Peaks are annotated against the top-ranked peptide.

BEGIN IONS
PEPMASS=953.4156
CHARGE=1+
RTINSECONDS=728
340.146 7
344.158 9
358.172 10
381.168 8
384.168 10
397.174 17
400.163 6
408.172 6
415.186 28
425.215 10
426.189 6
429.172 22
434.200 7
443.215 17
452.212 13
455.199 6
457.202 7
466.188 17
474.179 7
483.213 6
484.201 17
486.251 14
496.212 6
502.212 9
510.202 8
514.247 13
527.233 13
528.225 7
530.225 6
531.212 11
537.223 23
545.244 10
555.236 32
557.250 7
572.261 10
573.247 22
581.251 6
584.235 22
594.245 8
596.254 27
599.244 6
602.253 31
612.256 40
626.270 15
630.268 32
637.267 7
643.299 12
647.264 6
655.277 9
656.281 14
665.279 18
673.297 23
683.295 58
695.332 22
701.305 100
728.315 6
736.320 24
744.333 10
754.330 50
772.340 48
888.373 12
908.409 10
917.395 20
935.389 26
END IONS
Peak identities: 381.168: y4 | 452.212: y5 | 596.254: y7 | 695.332: y8 | 415.186: b4 | 502.212: b5 | 573.247: b6 | 630.268: b7 | 701.305: b8 | 772.340: b9 | 484.201: b5-H2O | 555.236: b6-H2O | 612.256: b7-H2O | 683.295: b8-H2O | 754.330: b9-H2O | 935.389: prec-H2O
Proposed peptide: EEVGSAGAAY (firm)
PTMs: none | Calculated mass: 952.4138 Da | Precursor mass error: -5.7 ppm | Matched intensity: 49% | Bond coverage: 8 of 9 | Source protein: Germinal-center associated nuclear protein (MCM3AP, O60318) | Protein positions: 1097-1106 | Taxon: Homo sapiens | Measured neutral mass: 952.408 Da | Order not fixed by the main ion series: none

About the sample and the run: Sample: Homo sapiens. Sample details: material: pleural effusion cells; clinical group: epithelioid malignant pleural mesothelioma; extract: HLA class I peptides (W6/32 immunoprecipitation). The workflow contained no protease digestion step. Spectrometer: Bruker Daltonics timsTOF series.